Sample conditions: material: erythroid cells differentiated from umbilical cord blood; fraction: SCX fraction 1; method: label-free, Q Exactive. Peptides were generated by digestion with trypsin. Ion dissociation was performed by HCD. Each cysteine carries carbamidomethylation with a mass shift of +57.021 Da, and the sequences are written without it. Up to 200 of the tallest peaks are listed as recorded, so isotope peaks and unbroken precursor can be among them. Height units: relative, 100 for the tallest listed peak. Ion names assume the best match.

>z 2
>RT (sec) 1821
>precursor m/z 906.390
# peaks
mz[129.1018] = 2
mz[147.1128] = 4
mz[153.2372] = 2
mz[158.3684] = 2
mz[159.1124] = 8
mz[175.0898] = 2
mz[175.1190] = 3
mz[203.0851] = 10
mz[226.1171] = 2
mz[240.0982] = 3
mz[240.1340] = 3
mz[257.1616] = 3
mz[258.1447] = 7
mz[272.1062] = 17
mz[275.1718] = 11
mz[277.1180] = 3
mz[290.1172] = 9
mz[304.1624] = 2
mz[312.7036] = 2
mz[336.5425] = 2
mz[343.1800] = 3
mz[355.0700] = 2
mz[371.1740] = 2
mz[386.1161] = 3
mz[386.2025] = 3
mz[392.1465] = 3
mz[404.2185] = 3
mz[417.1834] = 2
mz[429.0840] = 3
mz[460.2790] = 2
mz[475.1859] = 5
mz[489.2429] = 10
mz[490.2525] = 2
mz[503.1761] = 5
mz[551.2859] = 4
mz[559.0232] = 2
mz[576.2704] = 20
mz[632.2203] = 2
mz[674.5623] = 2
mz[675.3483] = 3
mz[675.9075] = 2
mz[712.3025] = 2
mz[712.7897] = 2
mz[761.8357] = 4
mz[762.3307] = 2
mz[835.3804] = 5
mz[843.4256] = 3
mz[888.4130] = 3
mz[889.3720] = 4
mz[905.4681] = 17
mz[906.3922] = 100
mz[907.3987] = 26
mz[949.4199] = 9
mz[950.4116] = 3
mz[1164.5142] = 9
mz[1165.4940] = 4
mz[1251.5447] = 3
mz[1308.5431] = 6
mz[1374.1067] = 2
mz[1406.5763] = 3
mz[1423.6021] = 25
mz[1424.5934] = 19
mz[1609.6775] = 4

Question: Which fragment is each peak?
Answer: a2 = 175.0898, y1 = 175.1190, b2 = 203.0851, internal ASV-H2O = 240.1340, internal ASV = 258.1447, b3-H2O = 272.1062, b3 = 290.1172, y2 = 304.1624, b4-H2O = 371.1740, y4 = 489.2429, y5 = 576.2704, y6 = 675.3483, y13++ = 712.3025, y14++ = 761.8357, y14++ iso1 = 762.3307, y7 = 835.3804, prec++ = 906.3922, y8 = 949.4199, y10 = 1164.5142, y11 = 1251.5447, y12 = 1308.5431, y13-NH3 = 1406.5763, y13 = 1423.6021, y13 iso1 = 1424.5934, y15 = 1609.6775

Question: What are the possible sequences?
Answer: MASVN(+0.98)GSSQNCVSGQER
Assignment confidence: 0.99

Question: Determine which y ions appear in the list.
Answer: y1, y2, y4, y5, y6, y7, y8, y10, y11, y12, y13, y14 and y15.